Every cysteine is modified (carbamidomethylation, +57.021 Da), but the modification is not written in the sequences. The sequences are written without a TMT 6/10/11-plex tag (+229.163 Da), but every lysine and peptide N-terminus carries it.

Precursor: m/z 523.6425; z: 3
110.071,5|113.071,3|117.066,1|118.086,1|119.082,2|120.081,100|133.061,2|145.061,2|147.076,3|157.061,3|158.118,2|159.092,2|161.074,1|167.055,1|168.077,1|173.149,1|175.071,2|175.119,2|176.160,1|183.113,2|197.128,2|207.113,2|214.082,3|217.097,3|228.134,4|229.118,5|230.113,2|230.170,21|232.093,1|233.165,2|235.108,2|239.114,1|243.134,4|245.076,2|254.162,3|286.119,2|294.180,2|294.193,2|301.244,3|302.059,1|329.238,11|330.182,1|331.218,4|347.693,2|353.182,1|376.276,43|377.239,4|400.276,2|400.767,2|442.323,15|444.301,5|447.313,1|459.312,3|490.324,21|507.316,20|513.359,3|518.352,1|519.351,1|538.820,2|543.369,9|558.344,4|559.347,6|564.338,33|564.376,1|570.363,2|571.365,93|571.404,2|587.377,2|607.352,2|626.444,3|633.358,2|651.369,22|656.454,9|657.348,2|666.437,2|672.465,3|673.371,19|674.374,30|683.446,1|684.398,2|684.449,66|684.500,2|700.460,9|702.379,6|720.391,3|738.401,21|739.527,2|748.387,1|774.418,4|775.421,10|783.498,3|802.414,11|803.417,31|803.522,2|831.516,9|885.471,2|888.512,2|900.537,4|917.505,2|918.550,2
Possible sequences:
1) VLELFSSGMK (99%)
Modified residues: only the fixed ones
Elemental formula: C66[13C]8H123N13[15N]2O19S
Calculated monoisotopic mass: 1567.9049 Da
Error: +0.5 ppm
Backbone bonds with an ion: 9 of 9
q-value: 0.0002
Peak annotations: immonium F = 120.08, b3 = 571.37, b4 = 684.45, y1 = 376.28, y3 = 564.34, y4 = 651.37, y5 = 738.40, whole tag = 230.17, y2 = 507.32, b2 = 442.32, b1 = 329.24, a4 = 656.45, a3 = 543.37, b5 = 831.52, b6-H2O = 900.54, internal-LE = 243.13, internal-FS-H2O = 217.10, internal-SSG-H2O = 214.08, a1 = 301.24, internal-SS-H2O = 157.06, internal-SS-CO = 147.08, y5-H2O = 720.39, y2 2+ = 254.16, a5 = 803.52, internal-FS = 235.11, internal-SS = 175.07, internal-FS-CO = 207.11, y4-H2O = 633.36, internal-SG = 145.06, b4-H2O = 666.44, b6 = 918.55, y6 = 885.47, internal-SSG = 232.09, internal-SG-CO = 117.07

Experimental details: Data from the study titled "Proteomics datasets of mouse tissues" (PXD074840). The sample was obtained from Mus musculus. The digestion used trypsin. Instrument: Orbitrap Exploris 240 (fragmentation by HCD).